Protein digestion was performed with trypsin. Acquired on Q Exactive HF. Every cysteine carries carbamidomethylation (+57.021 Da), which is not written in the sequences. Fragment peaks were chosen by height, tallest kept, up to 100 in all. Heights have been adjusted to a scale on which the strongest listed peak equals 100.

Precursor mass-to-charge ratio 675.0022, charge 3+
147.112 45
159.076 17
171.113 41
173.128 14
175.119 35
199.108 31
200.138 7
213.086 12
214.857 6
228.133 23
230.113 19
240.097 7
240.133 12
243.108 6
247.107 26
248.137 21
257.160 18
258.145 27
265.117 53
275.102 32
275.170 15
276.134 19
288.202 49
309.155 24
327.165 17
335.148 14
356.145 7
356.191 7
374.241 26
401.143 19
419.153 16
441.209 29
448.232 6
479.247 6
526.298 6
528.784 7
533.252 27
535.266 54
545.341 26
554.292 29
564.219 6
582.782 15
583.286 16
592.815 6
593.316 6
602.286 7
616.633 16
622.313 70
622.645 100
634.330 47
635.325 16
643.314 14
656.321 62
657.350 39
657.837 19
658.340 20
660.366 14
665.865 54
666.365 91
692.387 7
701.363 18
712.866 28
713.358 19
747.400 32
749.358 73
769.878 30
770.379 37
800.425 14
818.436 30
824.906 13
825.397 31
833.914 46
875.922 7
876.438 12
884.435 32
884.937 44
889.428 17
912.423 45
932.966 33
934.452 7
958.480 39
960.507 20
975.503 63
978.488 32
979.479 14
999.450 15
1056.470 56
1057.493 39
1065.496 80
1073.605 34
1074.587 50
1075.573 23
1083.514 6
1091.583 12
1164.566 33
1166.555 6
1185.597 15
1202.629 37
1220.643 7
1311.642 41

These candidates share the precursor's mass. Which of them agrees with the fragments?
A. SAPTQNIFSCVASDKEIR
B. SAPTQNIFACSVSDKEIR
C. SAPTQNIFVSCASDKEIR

Choose C, SAPTQNIFVSCASDKEIR.

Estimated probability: 99%
Annotation: 175.119 = y1 | 288.202 = y2 | 545.341 = y4 | 660.366 = y5 | 747.400 = y6 | 818.436 = y7 | 1065.496 = y9 | 533.252 = y9++ | 1164.566 = y10 | 582.782 = y10++ | 1311.642 = y11 | 656.321 = y11++ | 712.866 = y12++ | 769.878 = y13++ | 833.914 = y14++ | 884.435 = y15++ | 932.966 = y16++ | 622.313 = y16+++ | 159.076 = b2 | 800.425 = y7-H2O | 824.906 = y14-H2O++ | 825.397 = y14-NH3++ | 875.922 = y15-NH3++ | 228.133 = a3 | 309.155 = int(PTQ-H2O) | 327.165 = int(PTQ) | 356.191 = int(QNI) | 441.209 = int(PTQN) | 554.292 = int(PTQNI) | 701.363 = int(PTQNIF) | 583.286 = y10++ 13C | 622.645 = y16+++ 13C | 770.379 = y13++ 13C | 884.937 = y15++ 13C
Looks chimeric with: QFLFRPADVQK/2 at m/z 674.87, with 147.112 = y1 | 275.170 = y2 | 276.134 = b2 | 374.241 = y3 | 692.387 = b5 | 975.503 = b8 | 1073.605 = y9 | 1202.629 = b10